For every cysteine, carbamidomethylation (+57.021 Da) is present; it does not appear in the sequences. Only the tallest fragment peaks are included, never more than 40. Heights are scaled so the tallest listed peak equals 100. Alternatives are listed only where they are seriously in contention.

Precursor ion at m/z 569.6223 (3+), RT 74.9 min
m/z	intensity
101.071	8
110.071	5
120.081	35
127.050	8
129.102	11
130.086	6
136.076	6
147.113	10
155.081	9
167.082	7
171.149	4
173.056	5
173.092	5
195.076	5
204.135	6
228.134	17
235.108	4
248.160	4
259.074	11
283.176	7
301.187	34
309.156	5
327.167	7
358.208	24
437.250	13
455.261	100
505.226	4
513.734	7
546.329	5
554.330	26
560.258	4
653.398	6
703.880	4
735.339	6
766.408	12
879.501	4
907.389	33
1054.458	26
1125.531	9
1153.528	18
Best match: GDQYRATDFVVPGPGK
How sure: confident
Elemental formula: C76H115N21O24 | Error: +1.6 ppm | Bonds covered: 10 of 15 | Source protein: Isocitrate dehydrogenase [NADP] cytoplasmic (IDH1, O75874) | Observed mass: 1705.845 Da
Labelled peaks:
101.071	8	immonium Q
110.071	5	unassigned
120.081	35	immonium F
127.050	8	unassigned
129.102	11	y1-H2O+
130.086	6	y1-NH3+
136.076	6	immonium Y
147.113	10	y1+
155.081	9	internal-PG
167.082	7	unassigned
171.149	4	unassigned
173.056	5	b2+
173.092	5	internal-AT
195.076	5	unassigned
204.135	6	y2+
228.134	17	y5++
235.108	4	unassigned
248.160	4	unassigned
259.074	11	unassigned
283.176	7	y3-H2O+
301.187	34	y3+
309.156	5	internal-PGPG
327.167	7	unassigned
358.208	24	y4+
437.250	13	unassigned
455.261	100	y5+
505.226	4	unassigned
513.734	7	unassigned
546.329	5	unassigned
554.330	26	y6+
560.258	4	unassigned
653.398	6	y7+
703.880	4	y13++
735.339	6	unassigned
766.408	12	unassigned
879.501	4	unassigned
907.389	33	b8+
1054.458	26	b9+
1125.531	9	a10+
1153.528	18	b10+

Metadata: The sample derives from Homo sapiens. Recorded for this sample: method: Q Exactive, LC-MS/MS. Note that fragmentation was by HCD.